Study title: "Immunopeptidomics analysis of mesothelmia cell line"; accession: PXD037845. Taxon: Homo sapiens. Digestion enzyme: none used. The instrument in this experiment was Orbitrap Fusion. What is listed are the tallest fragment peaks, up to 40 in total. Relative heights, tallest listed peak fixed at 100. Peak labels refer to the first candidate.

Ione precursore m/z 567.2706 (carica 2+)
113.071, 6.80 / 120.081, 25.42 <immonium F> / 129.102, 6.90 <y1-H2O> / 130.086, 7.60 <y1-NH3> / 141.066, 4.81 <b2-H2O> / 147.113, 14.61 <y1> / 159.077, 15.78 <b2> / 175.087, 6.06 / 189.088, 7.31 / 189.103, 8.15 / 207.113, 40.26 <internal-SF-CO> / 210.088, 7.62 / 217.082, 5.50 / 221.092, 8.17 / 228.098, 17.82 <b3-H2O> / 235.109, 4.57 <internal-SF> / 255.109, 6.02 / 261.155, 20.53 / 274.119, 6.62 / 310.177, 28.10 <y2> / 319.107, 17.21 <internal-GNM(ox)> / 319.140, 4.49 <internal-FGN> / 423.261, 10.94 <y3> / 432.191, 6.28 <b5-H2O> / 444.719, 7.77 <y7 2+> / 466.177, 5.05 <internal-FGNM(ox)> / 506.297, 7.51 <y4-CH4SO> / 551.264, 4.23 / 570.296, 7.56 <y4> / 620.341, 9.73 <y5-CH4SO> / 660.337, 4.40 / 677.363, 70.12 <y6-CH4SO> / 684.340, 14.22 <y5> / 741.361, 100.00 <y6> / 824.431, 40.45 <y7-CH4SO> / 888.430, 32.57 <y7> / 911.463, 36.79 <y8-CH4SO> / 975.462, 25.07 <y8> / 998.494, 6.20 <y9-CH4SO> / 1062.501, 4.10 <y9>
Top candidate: ASSFGNM(ox)IYK [99%]
PTMs: oxidation on M7
Formula: C50H76N12O16S
Monoisotopic mass: 1132.5223 Da
Bonds covered: 9 of 9
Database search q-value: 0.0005
Observed mass: 1132.527 Da
Order not fixed by the main ion series: none